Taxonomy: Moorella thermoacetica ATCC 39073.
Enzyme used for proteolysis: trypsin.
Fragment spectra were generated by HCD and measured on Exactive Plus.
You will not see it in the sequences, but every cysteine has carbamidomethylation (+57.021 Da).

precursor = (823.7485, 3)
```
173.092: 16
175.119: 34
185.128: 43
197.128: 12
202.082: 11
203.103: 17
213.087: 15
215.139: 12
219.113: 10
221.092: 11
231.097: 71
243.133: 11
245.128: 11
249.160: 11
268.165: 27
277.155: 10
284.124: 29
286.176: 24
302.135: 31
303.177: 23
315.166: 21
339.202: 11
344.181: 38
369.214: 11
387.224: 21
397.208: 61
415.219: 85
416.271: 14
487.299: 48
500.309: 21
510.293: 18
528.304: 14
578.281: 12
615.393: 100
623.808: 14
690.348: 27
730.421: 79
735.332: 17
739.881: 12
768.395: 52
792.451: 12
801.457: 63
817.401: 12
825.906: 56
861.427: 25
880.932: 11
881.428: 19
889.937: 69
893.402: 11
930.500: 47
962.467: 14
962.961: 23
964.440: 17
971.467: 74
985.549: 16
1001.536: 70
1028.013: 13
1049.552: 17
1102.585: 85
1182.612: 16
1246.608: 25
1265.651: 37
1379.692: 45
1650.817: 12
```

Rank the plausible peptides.
IATEIYGADGVNYTAEADKAIQR - confident

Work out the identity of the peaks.
* 615.39 = y5
* 415.22 = b4
* 1102.59 = y10
* 730.42 = y6
* 971.47 = y18(2+)
* 231.10 = int. TE
* 1001.54 = y9
* 889.94 = y17(2+)
* 801.46 = y7
* 397.21 = b4-18
* 825.91 = y15(2+)
* 768.40 = y14(2+)
* 487.30 = y4
* 930.50 = y8
* 1379.69 = y12
* 185.13 = b2
* 344.18 = int. TEI
* 1265.65 = y11
* 175.12 = y1
* 302.14 = int. ATE
* 284.12 = int. ATE-18
* 268.17 = b3-18
* 690.35 = y12(2+)
* 861.43 = y16(2+)
* 286.18 = b3
* 962.96 = y18-17(2+)
* 303.18 = y2
* 387.22 = a4
* 315.17 = int. ADK
* 500.31 = a5
* 881.43 = y17-17(2+)
* 510.29 = b5-18
* 203.10 = int. TE-28
* 173.09 = int. AT
* 213.09 = int. TE-18
* 528.30 = b5
* 962.47 = y18-18(2+)
* 1028.01 = y19(2+)
* 215.14 = int. EI-28
* 1650.82 = y15
* 817.40 = y15-17(2+)
* 739.88 = y13(2+)
* 243.13 = int. EI
* 880.93 = y17-18(2+)
* 249.16 = int. IY-28
* 221.09 = int. YG
* 277.16 = int. IY

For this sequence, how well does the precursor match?
The error is +2.2 ppm relative to the theoretical m/z of 823.7467.

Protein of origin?
Formate--tetrahydrofolate ligase (fhs, Q2RM91), residues 454 to 476; number of other genes with the same peptide: 1.

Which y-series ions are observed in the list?
y1, y2, y4, y5, y6, y7, y8, y9, y10, y11, y12, y13, y14, y15, y16, y17, y18 and y19.

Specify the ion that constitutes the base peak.
m/z 615.393, ion y5, the last 5 residues (KAIQR), charge 1+.